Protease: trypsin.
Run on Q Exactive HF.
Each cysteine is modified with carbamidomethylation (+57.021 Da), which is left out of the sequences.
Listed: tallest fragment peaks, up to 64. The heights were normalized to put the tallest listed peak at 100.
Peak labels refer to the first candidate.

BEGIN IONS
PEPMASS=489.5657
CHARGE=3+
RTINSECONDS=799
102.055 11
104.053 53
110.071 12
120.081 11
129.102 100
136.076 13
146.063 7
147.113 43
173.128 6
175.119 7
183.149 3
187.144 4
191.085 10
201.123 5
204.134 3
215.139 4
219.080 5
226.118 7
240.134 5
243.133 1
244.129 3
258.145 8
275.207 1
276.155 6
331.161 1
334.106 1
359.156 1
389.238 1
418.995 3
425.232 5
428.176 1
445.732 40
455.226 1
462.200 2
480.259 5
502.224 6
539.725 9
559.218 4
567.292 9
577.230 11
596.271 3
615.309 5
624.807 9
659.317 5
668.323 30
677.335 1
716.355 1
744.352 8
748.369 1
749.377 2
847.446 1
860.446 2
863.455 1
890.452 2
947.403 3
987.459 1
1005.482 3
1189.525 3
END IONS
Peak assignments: 147.11 = y1, 276.16 = y2, 389.24 = y3, 890.45 = y7, 445.73 = y7 2+, 1005.48 = y8, 567.29 = y9 2+, 624.81 = y10 2+, 668.32 = y11 2+, 219.08 = b2, 334.11 = b3, 462.20 = b4, 577.23 = b5, 539.73 = b9 2+, 596.27 = b10 2+, 129.10 = y1-H2O, 258.15 = y2-H2O, 659.32 = y11-H2O 2+, 559.22 = b5-H2O, 191.09 = a2, 215.14 = int. IQ[Deamidated]-CO, 243.13 = int. IQ[Deamidated], 244.13 = int. DK, 331.16 = int. SDK, 359.16 = int. DKD, 502.22 = int. DTRE, 102.06 = immonium E, 104.05 = immonium M
Peptide call: MSDKDTREDIQ[Deamidated]K (confidence 99%)
Calculated mass: 1465.6719 Da
Mass error: +2.3 ppm
Share of listed intensity explained: 75%
Cleavages seen: 8 of 11
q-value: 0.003
Measured neutral mass: 1465.675 Da